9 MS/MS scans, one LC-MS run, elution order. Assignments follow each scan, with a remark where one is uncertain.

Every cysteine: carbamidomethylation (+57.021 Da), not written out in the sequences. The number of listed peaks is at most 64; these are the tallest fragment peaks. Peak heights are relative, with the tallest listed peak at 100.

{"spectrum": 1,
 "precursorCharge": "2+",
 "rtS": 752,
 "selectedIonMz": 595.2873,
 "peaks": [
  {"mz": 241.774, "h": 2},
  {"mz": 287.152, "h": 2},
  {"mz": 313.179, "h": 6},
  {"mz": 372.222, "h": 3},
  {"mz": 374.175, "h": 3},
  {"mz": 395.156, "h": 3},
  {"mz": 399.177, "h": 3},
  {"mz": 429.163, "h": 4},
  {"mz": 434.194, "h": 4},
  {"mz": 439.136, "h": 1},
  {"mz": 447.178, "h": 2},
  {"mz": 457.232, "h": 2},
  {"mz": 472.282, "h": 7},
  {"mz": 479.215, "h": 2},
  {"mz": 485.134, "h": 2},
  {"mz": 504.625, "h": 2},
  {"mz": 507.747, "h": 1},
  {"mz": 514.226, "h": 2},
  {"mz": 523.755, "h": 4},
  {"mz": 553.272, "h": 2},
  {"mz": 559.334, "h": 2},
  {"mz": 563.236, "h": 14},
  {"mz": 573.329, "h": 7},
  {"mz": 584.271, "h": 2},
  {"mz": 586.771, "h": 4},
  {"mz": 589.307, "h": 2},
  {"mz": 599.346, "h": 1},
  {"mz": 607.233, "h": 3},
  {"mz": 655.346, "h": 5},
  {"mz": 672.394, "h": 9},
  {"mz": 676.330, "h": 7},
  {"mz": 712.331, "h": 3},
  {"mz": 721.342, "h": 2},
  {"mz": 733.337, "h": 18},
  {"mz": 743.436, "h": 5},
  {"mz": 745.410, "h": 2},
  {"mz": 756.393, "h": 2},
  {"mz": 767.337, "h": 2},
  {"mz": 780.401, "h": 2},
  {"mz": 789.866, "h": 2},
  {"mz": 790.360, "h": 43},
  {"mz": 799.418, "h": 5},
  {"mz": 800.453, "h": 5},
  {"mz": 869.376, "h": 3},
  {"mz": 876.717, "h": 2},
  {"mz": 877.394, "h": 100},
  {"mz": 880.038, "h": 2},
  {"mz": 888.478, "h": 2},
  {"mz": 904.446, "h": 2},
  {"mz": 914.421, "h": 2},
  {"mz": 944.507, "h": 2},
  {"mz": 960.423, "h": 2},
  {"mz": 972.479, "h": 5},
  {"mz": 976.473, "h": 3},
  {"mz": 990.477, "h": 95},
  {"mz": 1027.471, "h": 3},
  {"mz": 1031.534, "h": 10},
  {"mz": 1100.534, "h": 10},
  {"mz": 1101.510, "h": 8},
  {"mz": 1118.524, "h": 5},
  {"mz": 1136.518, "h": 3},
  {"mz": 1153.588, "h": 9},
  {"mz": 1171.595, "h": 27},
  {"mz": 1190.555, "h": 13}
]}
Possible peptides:
1) AQLSGGLEGSDR, 99%
Mods: none | Chemical formula: C47H80N16O20 | Precursor error: -11.3 ppm | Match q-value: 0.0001
Assigned peaks:
313.18 → b3
434.19 → y4
457.23 → b5
563.24 → y5
586.77 → prec-NH3²⁺
676.33 → y6
733.34 → y7
756.39 → b8
790.36 → y8
877.39 → y9
972.48 → y10-H2O
990.48 → y10
1100.53 → y11-H2O
1101.51 → y11-NH3
1118.52 → y11

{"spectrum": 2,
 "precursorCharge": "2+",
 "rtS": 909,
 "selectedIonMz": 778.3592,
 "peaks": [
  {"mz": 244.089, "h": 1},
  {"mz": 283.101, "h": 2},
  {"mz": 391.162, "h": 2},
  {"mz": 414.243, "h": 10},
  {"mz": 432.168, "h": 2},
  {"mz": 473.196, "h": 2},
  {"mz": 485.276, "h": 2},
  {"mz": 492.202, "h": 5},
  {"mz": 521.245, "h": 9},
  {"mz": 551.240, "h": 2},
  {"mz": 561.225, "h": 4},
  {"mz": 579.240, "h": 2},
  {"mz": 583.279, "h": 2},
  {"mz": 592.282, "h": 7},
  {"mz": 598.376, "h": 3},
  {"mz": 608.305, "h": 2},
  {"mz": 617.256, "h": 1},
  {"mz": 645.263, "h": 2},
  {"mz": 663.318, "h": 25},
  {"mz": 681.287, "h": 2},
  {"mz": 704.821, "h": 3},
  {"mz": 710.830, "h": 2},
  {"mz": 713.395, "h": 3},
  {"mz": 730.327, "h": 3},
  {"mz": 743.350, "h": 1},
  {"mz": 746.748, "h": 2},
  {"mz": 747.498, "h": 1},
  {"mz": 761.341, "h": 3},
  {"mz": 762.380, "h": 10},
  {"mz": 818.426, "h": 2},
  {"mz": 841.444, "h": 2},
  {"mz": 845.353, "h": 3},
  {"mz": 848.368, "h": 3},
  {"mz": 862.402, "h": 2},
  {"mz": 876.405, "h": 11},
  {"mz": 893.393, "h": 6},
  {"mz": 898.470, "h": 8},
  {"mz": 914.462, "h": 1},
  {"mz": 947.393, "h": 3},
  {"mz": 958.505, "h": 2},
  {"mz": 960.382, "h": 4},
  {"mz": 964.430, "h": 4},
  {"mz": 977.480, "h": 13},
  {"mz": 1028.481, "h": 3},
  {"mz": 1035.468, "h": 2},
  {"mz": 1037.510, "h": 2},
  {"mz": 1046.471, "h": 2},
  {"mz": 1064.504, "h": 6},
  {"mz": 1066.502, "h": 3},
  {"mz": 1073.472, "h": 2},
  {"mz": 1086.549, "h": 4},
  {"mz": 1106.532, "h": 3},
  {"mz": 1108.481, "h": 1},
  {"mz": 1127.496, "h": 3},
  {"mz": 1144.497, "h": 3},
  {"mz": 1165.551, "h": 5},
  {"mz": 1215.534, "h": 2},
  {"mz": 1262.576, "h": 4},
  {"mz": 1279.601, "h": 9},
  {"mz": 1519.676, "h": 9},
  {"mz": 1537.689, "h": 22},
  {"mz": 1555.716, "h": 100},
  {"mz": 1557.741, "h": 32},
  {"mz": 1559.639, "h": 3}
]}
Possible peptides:
1) FENTSTNVAASQMR, 99%
Mods: none | Chemical formula: C63H102N20O24S | Precursor error: -3.7 ppm | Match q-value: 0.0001
Assigned peaks:
391.16 → b3
432.17 → internal ENTS
492.20 → b4
521.25 → y4
551.24 → a5
561.23 → b5-H2O
579.24 → b5
583.28 → y11²⁺
592.28 → y5
663.32 → y6
704.82 → y13²⁺
762.38 → y7
893.39 → b8
947.39 → b9-NH3
964.43 → b9
977.48 → y9
1035.47 → b10
1064.50 → y10
1165.55 → y11
1262.58 → y12-NH3
1279.60 → y12

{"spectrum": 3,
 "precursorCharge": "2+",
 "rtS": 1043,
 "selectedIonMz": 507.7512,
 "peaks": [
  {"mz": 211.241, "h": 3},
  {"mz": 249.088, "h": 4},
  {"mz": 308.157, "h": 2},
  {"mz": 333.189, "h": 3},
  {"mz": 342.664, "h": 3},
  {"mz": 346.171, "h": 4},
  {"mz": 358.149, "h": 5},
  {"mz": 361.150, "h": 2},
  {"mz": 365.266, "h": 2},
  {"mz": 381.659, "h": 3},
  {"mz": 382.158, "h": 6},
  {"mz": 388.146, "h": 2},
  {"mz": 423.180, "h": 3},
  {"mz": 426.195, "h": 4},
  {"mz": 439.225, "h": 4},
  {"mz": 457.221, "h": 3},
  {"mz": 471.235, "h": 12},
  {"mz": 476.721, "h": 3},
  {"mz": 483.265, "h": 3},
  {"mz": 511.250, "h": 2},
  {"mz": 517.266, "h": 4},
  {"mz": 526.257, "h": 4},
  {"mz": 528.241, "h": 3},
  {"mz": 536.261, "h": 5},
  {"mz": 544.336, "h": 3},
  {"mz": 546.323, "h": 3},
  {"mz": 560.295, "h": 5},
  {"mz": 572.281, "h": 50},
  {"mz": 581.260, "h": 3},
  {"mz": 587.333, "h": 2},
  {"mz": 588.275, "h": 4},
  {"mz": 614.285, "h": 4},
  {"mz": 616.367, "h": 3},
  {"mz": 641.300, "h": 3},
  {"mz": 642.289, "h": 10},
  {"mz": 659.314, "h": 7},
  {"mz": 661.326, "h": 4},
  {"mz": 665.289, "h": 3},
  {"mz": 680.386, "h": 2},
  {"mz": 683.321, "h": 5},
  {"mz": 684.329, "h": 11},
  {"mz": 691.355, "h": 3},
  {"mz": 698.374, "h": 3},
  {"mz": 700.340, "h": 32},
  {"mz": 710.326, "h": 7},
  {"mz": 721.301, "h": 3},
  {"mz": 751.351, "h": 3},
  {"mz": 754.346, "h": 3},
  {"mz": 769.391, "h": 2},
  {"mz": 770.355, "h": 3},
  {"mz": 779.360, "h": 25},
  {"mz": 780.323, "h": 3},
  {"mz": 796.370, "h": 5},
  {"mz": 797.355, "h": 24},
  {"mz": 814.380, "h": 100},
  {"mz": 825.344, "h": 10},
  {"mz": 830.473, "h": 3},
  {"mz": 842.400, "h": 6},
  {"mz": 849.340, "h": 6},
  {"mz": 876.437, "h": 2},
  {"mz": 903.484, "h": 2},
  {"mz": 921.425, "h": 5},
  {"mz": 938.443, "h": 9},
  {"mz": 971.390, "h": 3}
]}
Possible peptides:
1) SLNQTLMAH, 99%
Mods: none | Chemical formula: C42H71N13O14S | Precursor error: -8.4 ppm | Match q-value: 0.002
Assigned peaks:
358.15 → y3
426.20 → b4-NH3
471.24 → y4
526.26 → b5-H2O
572.28 → y5
700.34 → y6
796.37 → y7-H2O
797.36 → y7-NH3
814.38 → y7
842.40 → b8-NH3

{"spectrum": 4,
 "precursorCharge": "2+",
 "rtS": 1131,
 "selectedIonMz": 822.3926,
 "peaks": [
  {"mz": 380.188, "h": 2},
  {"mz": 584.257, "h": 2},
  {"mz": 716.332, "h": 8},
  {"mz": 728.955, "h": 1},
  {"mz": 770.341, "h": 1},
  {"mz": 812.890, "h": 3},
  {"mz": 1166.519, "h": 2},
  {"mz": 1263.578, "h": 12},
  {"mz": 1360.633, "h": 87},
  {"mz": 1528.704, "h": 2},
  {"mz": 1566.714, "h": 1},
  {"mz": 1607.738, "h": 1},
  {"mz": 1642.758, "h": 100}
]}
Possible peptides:
1) NPAPPPGEEEYSLSR with an M+1 precursor, 90%
Mods: none | Chemical formula: C71H107N19O26 | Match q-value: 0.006
Assigned peaks:
380.19 → b4
716.33 → y13²⁺
1166.52 → y10
1263.58 → y11
1360.63 → y12
1528.70 → y14
1642.76 → prec

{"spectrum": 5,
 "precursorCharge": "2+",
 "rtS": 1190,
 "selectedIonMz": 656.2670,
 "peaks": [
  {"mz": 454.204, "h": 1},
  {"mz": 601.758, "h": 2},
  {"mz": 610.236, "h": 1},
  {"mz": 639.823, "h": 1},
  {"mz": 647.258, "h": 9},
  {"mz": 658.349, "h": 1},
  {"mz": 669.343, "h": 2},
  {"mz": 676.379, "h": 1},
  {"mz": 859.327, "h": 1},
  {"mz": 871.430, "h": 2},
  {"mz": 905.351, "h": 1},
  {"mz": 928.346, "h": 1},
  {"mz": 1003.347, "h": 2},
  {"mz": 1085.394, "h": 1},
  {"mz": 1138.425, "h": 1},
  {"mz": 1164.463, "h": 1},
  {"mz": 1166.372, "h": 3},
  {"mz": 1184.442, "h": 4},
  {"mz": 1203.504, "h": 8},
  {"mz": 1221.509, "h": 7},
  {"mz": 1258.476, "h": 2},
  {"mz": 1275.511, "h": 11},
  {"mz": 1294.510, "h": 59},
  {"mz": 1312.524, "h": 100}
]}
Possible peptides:
1) KYDGIVECFK with an iron(III) ion in place of three protons (+52.911 Da); the site is not settled, 40%
Assigned peaks:
454.20 → y3
647.26 → prec-H2O²⁺
658.35 → b6-H2O
676.38 → b6
905.35 → y7
1003.35 → y8-NH3

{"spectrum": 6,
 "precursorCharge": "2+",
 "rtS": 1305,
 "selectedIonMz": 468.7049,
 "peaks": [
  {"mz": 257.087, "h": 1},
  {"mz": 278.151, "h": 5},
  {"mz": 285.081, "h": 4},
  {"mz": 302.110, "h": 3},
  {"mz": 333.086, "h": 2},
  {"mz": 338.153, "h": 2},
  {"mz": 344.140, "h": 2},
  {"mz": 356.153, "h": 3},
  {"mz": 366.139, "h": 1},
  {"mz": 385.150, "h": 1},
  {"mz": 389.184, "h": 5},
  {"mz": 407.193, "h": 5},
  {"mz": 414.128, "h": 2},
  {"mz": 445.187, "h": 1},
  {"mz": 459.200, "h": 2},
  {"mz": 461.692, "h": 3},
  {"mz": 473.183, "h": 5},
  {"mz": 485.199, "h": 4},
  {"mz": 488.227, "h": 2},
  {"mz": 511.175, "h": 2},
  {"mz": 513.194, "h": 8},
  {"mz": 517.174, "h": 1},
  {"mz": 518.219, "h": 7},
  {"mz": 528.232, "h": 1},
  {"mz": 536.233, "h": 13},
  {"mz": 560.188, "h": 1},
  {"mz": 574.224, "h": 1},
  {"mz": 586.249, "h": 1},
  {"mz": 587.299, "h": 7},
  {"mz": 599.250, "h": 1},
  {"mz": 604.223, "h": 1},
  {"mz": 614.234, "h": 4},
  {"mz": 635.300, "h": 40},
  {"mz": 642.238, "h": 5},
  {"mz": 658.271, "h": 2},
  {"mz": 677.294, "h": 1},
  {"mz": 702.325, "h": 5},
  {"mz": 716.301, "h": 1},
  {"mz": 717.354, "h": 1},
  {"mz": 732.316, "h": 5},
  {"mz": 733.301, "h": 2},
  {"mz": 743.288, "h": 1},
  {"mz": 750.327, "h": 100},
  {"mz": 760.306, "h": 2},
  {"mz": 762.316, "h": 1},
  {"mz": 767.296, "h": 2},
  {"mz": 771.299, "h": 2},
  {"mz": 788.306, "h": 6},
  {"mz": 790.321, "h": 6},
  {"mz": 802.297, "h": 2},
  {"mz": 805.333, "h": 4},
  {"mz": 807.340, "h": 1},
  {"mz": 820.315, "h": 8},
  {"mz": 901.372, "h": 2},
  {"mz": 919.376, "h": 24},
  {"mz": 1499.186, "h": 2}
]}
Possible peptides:
1) WDVEEMK, 99%
Mods: none | Chemical formula: C41H61N9O14S | Precursor error: -11.3 ppm | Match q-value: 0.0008
Assigned peaks:
278.15 → y2
302.11 → b2
344.14 → internal DVE
389.18 → y3-H2O
407.19 → y3
473.18 → internal DVEE
518.22 → y4-H2O
536.23 → y4
635.30 → y5
732.32 → y6-H2O
733.30 → y6-NH3
750.33 → y6

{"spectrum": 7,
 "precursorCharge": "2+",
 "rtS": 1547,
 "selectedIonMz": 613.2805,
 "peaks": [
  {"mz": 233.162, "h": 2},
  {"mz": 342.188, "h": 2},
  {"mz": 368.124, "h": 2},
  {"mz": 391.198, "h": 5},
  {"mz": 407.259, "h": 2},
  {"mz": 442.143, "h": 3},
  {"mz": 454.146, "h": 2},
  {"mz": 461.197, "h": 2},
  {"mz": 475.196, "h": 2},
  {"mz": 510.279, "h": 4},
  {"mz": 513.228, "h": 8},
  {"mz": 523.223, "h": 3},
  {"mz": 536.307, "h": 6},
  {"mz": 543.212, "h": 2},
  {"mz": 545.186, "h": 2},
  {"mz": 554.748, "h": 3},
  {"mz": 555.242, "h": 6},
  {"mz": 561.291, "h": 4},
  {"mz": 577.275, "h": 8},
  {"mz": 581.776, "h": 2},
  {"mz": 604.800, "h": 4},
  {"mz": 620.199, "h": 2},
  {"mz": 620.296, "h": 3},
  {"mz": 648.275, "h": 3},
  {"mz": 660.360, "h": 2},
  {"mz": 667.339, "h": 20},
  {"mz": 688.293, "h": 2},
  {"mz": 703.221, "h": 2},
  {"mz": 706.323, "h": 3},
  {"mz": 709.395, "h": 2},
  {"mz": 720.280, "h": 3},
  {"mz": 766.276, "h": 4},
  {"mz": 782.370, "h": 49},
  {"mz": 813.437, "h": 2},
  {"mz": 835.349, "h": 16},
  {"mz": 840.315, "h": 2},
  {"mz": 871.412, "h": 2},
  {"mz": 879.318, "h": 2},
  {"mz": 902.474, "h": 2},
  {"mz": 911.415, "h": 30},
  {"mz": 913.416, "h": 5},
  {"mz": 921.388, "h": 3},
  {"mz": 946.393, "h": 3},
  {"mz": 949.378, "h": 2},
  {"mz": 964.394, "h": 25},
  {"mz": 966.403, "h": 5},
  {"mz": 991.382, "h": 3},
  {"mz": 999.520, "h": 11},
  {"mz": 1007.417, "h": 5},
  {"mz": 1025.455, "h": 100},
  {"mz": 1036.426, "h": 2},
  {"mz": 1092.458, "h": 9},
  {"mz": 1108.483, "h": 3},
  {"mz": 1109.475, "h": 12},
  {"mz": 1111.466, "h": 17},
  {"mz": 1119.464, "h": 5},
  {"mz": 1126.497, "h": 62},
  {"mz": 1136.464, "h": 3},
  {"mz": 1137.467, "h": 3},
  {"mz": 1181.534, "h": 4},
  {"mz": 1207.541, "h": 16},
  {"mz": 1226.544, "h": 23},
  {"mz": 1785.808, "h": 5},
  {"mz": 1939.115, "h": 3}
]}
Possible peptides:
1) IFEEEWESR with an M+1 precursor, 99%
Mods: none | Chemical formula: C55H77N13O19 | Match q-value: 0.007
Assigned peaks:
233.16 → a2
391.20 → y3
577.28 → y4
648.28 → b5
688.29 → y5-H2O
706.32 → y5
835.35 → y6
946.39 → y7-H2O
964.39 → y7
1111.47 → y8

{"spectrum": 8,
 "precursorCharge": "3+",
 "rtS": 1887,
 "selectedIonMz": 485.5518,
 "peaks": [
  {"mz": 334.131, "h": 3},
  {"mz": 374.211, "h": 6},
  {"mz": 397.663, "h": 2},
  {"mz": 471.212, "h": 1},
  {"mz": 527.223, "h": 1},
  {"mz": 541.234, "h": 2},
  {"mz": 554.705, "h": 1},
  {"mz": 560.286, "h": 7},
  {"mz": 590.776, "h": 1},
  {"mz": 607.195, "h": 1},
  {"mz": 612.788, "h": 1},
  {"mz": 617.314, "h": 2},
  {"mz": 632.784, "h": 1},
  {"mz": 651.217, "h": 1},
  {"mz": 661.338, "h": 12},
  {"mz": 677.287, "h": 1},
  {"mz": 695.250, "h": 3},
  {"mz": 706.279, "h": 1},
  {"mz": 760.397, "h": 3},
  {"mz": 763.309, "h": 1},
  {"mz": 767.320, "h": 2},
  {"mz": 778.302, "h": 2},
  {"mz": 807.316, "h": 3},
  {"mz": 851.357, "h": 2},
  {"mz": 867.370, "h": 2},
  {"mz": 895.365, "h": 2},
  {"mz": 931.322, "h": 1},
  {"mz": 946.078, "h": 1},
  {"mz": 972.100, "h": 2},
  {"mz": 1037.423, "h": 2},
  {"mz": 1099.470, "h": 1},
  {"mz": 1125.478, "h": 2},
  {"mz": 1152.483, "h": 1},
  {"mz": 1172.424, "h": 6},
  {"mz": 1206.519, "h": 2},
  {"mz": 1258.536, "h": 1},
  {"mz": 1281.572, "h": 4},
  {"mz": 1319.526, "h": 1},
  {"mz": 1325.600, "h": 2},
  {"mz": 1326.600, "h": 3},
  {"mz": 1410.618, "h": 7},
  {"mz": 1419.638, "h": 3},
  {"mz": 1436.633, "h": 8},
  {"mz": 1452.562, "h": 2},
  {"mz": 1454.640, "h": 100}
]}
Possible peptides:
1) STVT(ph)PEVTWAQR, 45%
2) S(ph)TVTPEVTWAQR, 10%
The doubt is over which residue is modified.
Assigned peaks, assuming the first:
374.21 → y3
560.29 → y4
661.34 → y5
695.25 → b6
760.40 → y6
867.37 → a8
895.37 → b8
1152.48 → b10
1454.64 → prec

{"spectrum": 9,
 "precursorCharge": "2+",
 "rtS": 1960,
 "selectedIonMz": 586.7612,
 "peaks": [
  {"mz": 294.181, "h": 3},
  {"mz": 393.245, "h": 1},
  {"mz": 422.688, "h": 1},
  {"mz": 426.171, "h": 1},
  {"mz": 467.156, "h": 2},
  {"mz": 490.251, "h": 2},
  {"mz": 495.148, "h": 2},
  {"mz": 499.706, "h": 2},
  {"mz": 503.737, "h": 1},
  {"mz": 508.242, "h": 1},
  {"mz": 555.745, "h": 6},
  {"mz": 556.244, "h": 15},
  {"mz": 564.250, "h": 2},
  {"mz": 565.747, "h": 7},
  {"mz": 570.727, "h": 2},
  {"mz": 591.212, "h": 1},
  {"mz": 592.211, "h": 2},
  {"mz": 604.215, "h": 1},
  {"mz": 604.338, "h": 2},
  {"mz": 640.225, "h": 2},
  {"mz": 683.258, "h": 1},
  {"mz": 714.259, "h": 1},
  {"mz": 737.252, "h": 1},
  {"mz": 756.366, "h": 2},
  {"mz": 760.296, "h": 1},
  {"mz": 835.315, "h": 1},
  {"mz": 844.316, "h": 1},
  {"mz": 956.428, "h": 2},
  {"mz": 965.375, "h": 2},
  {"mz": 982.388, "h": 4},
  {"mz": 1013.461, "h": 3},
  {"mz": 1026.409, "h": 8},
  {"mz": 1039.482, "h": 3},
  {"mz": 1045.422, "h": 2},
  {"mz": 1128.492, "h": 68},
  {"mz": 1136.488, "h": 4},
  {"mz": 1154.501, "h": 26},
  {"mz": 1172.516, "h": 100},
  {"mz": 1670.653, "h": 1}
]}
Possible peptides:
1) DTISVPNVFK plus an iron(III) ion in place of three protons (+52.911 Da), site not determined, 30%
Assigned peaks:
294.18 → y2
393.25 → y3
604.34 → y5
1026.41 → b9
1172.52 → prec

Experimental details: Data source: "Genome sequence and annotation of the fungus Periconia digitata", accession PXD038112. This one is from Periconia digitata. Sample details: strain: Y3 (CNCM I-4278); material: mycelium. The proteins had been digested by trypsin. MS used: timsTOF Pro.